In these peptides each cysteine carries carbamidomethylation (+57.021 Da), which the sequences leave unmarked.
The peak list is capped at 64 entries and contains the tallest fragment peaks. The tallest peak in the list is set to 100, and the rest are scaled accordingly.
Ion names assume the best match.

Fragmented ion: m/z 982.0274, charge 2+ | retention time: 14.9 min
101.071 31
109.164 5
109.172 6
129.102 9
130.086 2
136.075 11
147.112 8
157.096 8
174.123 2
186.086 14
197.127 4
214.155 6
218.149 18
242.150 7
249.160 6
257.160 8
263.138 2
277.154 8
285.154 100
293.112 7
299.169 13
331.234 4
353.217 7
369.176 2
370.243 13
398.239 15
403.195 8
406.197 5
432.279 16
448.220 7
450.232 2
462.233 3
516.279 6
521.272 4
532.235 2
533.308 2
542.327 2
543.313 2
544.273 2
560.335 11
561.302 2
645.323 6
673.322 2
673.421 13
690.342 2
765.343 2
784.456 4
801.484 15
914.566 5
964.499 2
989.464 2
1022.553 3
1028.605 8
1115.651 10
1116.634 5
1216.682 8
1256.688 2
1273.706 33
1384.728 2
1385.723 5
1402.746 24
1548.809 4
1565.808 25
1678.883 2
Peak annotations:
  147.112 y1
  218.149 y2
  331.234 y3
  432.279 y4
  560.335 y5
  673.421 y6
  801.484 y7
  914.566 y8
  1028.605 y9
  1216.682 y11
  1273.706 y12
  1402.746 y13
  1565.808 y14
  1678.883 y15
  157.096 b2
  285.154 b3
  398.239 b4
  561.302 b5
  690.342 b6
  130.086 y1-NH3
  542.327 y5-H2O
  543.313 y5-NH3
  784.456 y7-NH3
  1256.688 y12-NH3
  1384.728 y13-H2O
  544.273 b5-NH3
  673.322 b6-NH3
  129.102 a2
  257.160 a3
  370.243 a4
  533.308 a5
  186.086 int. GQ
  214.155 int. QI-CO
  242.150 int. QI
  249.160 int. IY-CO
  277.154 int. IY
  293.112 int. YE
  299.169 int. GQI
  406.197 int. IYE
  462.233 int. GQIY
  101.071 immonium Q
  136.075 immonium Y
Suggested sequence: VGQIYEGTSNIQLQTIAK
Reliability: very high
Mods: none; Bonds covered: 15 of 17; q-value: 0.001; Measured neutral mass: 1962.040 Da; Order not fixed by the main ion series: V1-G2, T8-S9

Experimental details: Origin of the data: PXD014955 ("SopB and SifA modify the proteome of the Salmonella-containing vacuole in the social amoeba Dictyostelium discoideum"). The study covers Dictyostelium discoideum and Salmonella enterica subsp. enterica serovar Typhimurium str. 14028S. Vacuole-enriched fractions run on NuPAGE 4-12% gel, each lane cut into 10 slices, reduced, alkylated, in-gel trypsin digestion, C18 desalting; nano-LC (EASY-nLC 1000, 15 cm C18, 30 min gradient) on Q Exactive Plus, DDA top-10 HCD. Conditions of this sample: fraction: gel slice 6. Enzyme used for proteolysis: trypsin. Precursors were fragmented using HCD.